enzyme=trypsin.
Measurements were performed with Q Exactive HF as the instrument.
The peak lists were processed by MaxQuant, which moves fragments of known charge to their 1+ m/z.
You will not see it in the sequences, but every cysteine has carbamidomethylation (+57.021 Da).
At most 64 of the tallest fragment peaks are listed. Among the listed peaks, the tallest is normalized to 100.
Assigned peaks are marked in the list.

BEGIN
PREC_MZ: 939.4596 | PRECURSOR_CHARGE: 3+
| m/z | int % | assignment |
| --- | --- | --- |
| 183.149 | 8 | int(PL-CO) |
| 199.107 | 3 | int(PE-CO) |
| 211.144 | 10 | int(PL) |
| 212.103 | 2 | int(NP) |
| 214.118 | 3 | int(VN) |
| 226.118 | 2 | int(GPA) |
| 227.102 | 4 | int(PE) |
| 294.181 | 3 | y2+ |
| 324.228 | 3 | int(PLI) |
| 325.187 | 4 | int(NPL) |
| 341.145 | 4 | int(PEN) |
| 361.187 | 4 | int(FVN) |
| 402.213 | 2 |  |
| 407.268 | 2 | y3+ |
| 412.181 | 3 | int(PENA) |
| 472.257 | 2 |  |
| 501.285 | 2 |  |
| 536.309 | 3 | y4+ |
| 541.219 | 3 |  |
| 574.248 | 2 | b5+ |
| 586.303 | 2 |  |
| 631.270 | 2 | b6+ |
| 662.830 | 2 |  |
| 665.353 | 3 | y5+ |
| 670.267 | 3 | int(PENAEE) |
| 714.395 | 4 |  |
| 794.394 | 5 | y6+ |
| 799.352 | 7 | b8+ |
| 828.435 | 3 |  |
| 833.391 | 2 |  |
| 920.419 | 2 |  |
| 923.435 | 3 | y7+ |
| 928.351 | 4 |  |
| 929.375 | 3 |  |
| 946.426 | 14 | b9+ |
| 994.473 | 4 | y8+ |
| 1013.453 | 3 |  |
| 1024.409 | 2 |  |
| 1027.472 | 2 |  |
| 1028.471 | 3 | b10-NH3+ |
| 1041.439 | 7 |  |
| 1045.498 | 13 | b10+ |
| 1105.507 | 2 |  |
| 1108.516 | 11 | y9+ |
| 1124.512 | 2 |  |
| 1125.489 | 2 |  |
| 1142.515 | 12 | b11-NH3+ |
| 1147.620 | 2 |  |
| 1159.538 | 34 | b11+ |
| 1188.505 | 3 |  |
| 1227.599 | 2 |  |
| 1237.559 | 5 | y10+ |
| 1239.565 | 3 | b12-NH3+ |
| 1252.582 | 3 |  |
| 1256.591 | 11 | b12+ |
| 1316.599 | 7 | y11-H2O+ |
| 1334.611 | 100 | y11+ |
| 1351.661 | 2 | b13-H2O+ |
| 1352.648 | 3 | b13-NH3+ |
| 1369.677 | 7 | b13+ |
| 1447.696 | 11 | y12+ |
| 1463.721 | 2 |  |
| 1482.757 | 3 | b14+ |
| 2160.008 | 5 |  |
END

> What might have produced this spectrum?
- DSENKGPAFVNPLIPENAEEEELFK - firm, 99%

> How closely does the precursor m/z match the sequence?
Theoretical m/z = 939.4590, thus error = +0.6 ppm.

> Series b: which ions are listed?
b5, b6, b8, b9, b10, b11, b12, b13 and b14.

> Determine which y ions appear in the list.
y2, y3, y4, y5, y6, y7, y8, y9, y10, y11 and y12.